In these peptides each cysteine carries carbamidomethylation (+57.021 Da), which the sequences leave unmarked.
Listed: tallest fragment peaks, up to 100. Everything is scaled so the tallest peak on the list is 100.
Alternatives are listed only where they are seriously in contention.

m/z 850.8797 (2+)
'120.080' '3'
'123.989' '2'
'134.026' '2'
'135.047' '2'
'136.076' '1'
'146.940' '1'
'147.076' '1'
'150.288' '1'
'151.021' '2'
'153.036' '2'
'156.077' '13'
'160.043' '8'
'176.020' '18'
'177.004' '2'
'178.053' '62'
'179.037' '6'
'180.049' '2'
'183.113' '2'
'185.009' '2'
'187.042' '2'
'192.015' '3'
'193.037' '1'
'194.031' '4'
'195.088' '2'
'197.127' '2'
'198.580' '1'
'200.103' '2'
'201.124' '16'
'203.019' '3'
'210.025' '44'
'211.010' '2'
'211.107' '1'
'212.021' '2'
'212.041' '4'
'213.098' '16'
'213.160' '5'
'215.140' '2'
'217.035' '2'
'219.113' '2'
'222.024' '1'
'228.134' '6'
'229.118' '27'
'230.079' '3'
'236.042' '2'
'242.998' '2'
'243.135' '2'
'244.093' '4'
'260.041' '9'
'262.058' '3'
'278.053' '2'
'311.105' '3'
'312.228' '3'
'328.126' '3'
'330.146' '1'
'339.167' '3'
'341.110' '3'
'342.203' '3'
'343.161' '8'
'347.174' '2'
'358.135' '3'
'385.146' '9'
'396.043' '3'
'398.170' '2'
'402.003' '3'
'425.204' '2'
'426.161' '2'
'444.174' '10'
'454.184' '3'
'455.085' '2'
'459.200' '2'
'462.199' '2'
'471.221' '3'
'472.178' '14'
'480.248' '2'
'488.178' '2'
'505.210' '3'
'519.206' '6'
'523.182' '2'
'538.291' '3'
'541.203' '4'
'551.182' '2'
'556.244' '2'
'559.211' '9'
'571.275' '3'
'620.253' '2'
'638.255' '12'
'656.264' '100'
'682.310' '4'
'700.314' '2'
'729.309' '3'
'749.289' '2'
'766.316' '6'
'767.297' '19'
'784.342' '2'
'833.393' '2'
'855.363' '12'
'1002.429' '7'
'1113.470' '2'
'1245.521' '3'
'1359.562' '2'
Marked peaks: 156.077 is y(1), 213.098 is y(2), 328.126 is y(3), 385.146 is y(4), 472.178 is y(5), 559.211 is y(6), 656.264 is y(7), 855.363 is y(9), 1002.429 is y(10), 1245.521 is y(12), 1359.562 is y(13), 229.118 is b(2), 342.203 is b(3), 571.275 is b(5), 195.088 is y(2)-H2O, 541.203 is y(6)-H2O, 638.255 is y(7)-H2O, 766.316 is y(8)-H2O, 767.297 is y(8)-NH3, 1113.470 is y(11)-NH3, 211.107 is b(2)-H2O, 682.310 is b(6)-NH3, 201.124 is a(2), 200.103 is int(AQ), 215.140 is int(EL-CO), 219.113 is int(FA), 228.134 is int(LN), 230.079 is int(ND), 243.135 is int(EL), 244.093 is int(DQ), 343.161 is int(LND), 347.174 is int(QFA), 358.135 is int(NDQ), 444.174 is int(PSSGD), 462.199 is int(DQFA), 471.221 is int(LNDQ), 120.080 is immonium F
Peptide call: VELNDQFAQPSSGDGH (0.99)
Precursor error: +0.6 ppm
Explained intensity: 55%
Cleavages seen: 13 of 15
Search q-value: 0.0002
Source protein: Espin (Espn, Q9ET47)
Position in protein: 494-509
Stretches of unproven order: V1-E2, A8-Q9

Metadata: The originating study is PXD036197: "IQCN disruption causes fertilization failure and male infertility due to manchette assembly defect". The sample analysed here came from Mus musculus. Sample conditions: strain: C57BL/6J; material: testis; time: 8 weeks of age; extract: calmodulin immunoprecipitation eluate. Proteolysis was carried out with trypsin. Instrument of acquisition: Q Exactive HF. Peaks come from MaxQuant's processed lists, in which most multiply charged fragments are given as 1+.